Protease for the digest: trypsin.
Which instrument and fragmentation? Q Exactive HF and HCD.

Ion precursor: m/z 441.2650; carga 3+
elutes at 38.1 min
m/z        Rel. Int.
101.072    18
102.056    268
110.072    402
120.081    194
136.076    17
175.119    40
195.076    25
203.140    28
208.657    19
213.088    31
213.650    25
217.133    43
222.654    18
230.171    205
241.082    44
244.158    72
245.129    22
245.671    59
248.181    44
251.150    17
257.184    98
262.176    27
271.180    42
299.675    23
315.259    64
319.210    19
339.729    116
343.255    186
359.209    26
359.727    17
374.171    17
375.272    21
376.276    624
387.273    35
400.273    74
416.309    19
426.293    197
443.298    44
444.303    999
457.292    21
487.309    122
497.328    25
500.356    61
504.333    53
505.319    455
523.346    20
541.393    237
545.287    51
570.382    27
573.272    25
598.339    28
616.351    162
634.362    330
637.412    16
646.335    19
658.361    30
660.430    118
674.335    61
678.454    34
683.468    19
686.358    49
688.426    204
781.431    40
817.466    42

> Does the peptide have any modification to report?
Yes. Reportable: a TMT 6/10/11-plex tag on the N-terminus and a TMT 6/10/11-plex tag on K7.

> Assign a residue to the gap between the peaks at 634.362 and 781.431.
They sit 147.069 apart, and that matches phenylalanine (F) (residue mass 147.068).

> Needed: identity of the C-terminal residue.
Lysine, symbol K.

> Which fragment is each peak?
376.276  y1
505.319  y2
634.362  y3
781.431  y4
343.255  b1
444.303  b2
688.426  b4
817.466  b5
487.309  y2-H2O
244.158  y2-H2O 2+
616.351  y3-H2O
426.293  b2-H2O
523.346  b3-H2O
315.259  a1
416.309  a2
660.430  a4
217.133  int. PF-CO
245.129  int. PF
374.171  int. PFE
102.056  Imm-E
120.081  Imm-F
230.171  whole tag

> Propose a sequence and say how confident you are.
(+229.16)-ITPFEEK(+229.16)
Confidence: high

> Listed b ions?
b1, b2, b4 and b5.

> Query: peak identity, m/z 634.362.
For m/z 634.362, the assignment is y3: the last 3 residues (EEK), charge 1+.

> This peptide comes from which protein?
Malate dehydrogenase, mitochondrial (Mdh2, P04636), residues 308 to 314 (other genes whose proteins hold it: 1).

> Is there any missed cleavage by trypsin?
There are none.